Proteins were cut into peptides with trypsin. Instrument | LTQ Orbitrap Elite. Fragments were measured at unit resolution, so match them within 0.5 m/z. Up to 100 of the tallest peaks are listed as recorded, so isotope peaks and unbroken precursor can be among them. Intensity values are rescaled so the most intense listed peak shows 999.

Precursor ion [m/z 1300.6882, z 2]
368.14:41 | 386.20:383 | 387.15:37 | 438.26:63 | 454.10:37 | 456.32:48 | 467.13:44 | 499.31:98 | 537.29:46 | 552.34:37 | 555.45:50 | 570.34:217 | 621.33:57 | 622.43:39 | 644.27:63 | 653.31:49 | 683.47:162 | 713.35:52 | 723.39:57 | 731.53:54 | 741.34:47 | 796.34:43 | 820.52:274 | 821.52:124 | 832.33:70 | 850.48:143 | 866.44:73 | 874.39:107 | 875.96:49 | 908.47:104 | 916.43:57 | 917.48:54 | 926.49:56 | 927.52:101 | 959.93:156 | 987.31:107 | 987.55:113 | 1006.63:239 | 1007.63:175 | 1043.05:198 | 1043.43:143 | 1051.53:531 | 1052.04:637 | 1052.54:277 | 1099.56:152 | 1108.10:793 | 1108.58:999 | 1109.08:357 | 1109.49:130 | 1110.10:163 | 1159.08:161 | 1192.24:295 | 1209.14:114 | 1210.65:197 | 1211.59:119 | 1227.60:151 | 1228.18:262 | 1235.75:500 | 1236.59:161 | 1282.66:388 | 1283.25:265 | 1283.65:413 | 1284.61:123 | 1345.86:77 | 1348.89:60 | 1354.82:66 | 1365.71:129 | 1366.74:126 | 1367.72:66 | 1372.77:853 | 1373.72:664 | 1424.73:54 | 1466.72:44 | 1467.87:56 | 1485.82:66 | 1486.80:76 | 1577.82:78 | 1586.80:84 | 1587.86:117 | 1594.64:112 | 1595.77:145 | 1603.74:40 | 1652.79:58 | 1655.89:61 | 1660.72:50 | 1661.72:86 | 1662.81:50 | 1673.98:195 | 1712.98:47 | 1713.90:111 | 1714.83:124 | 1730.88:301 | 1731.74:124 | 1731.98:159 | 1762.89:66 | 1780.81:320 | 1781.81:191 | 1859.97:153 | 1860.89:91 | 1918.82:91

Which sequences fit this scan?
ALVVTAGEEGSTIHTQGEHIAIPAAK
Confidence: 99%
Other possibilities: -

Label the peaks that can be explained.
386.20 y4, 499.31 y5, 570.34 y6, 683.47 y7, 820.52 y8, 1006.63 y10, 1235.75 y12, 1372.77 y13, 1485.82 y14, 1586.80 y15, 1673.98 y16, 1730.88 y17, 1859.97 y18, 1159.08 y23^2+, 555.45 b6, 741.34 b8, 927.52 b10, 1365.71 b14, 1466.72 b15, 1594.64 b16, 1780.81 b18, 1051.53 b21^2+, 1108.10 b22^2+, 1192.24 b24^2+, 1227.60 b25^2+, 368.14 y4-H2O, 552.34 y6-H2O, 1354.82 y13-H2O, 1467.87 y14-H2O, 1655.89 y16-H2O, 1712.98 y17-H2O, 1713.90 y17-NH3, 537.29 b6-H2O, 723.39 b8-H2O, 1210.65 b13-H2O, 1577.82 b16-NH3, 1762.89 b18-H2O, 456.32 a5, 713.35 a8, 387.15 y4 13C, 821.52 y8 13C, 1007.63 y10 13C, 1211.59 b13-H2O 13C, 1236.59 y12 13C, 1366.74 b14 13C, 1373.72 y13 13C, 1486.80 y14 13C, 1714.83 y17-NH3 13C, 1731.74 y17 13C, 1781.81 b18 13C, 1860.89 y18 13C

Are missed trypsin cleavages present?
There are none.

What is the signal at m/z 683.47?
The ion observed at m/z 683.47 is y7. It represents the last 7 residues (IAIPAAK), charge 1+.

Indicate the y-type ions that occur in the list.
y4, y5, y6, y7, y8, y10, y12, y13, y14, y15, y16, y17, y18 and y23.

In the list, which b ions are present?
b6, b8, b10, b14, b15, b16, b18, b21, b22, b24 and b25.